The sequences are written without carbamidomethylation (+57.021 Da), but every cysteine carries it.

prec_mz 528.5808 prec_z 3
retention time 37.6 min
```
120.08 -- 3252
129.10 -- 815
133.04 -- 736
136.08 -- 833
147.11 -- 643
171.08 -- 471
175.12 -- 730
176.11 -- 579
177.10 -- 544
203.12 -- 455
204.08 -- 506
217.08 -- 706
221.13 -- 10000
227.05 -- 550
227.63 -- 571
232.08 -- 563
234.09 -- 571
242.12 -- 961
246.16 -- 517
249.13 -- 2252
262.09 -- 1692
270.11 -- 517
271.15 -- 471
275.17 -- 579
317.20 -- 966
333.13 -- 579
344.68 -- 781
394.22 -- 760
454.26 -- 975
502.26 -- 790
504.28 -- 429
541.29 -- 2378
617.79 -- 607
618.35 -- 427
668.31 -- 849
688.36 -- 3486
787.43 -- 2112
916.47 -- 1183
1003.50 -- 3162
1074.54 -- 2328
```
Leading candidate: TFTCASEVFSHAAR, probability 0.99
Precursor mass error: +0.5 ppm | Matched intensity: 85% | Backbone bonds with an ion: 12 of 13 | Protein: AT-rich interactive domain-containing protein 2 isoform X1 (LOC113499900, A0A7E5W7T4) | Organism: Trichoplusia ni | Order not fixed by the main ion series: T1-F2
Peak annotations:
mz,ion
175.12,y(1)
246.16,y(2)
317.20,y(3)
454.26,y(4)
227.63,y(4)^2+
541.29,y(5)
271.15,y(5)^2+
688.36,y(6)
344.68,y(6)^2+
787.43,y(7)
394.22,y(7)^2+
916.47,y(8)
1003.50,y(9)
502.26,y(9)^2+
1074.54,y(10)
617.79,y(11)^2+
668.31,y(12)^2+
249.13,b(2)
221.13,a(2)
204.08,int CA-28
217.08,int SE
232.08,int CA
234.09,int TC-28
262.09,int TC
333.13,int TCA
120.08,imm(F)
133.04,imm(C(cam))

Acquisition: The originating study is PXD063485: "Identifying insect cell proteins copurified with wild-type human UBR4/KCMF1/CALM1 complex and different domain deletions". The specimen is from Trichoplusia ni. Conditions of this sample: strain: High Five cells; material: purified recombinant human UBR4/KCMF1/CALM1 complex with copurified insect proteins; extract: HisTrap affinity and size-exclusion purification. Peptides were produced with trypsin as the protease. Instrument: Orbitrap Exploris 480; fragmentation: HCD.